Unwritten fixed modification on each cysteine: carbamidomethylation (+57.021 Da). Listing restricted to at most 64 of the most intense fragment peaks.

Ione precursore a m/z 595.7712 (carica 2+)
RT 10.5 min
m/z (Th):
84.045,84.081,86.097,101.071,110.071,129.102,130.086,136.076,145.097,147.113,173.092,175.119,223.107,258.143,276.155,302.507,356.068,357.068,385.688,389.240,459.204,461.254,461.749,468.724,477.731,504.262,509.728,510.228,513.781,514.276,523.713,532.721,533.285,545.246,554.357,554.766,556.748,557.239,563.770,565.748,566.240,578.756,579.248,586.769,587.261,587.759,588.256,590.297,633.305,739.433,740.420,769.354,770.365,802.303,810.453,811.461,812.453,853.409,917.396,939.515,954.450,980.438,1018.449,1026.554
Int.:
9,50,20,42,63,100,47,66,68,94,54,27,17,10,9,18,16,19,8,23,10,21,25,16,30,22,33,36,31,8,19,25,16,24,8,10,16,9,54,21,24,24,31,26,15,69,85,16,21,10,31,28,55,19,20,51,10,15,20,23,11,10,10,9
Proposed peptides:
1) TATM(ox)HEDLEK | almost certain
Chemical formula: C48H79N13O20S; Theoretical neutral mass: 1189.5285 Da; Precursor error: -0.6 ppm; Intensity explained: 52%; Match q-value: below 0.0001; Neutral mass: 1189.528 Da
Ion assignments: 147.11 = y1, 276.16 = y2, 389.24 = y3, 504.26 = y4, 633.31 = y5, 770.37 = y6, 385.69 = y6^2, 917.40 = y7, 459.20 = y7^2, 1018.45 = y8, 509.73 = y8^2, 545.25 = y9^2, 173.09 = b2, 802.30 = b7, 129.10 = y1-H2O, 130.09 = y1-NH3, 258.14 = y2-H2O, 853.41 = y7-CH4SO, 954.45 = y8-CH4SO, 477.73 = y8-CH4SO^2, 145.10 = a2, 563.77 = precursor-CH4SO^2, 586.77 = precursor-H2O^2, 587.26 = precursor-NH3^2, 84.05 = imm(E-H2O), 84.08 = imm(K-NH3), 86.10 = imm(L/I), 110.07 = imm(H), 510.23 = y8^2+i

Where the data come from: Organism: Nasonia vitripennis. Peptides were generated by digestion with trypsin. Instrument of acquisition: Q Exactive HF.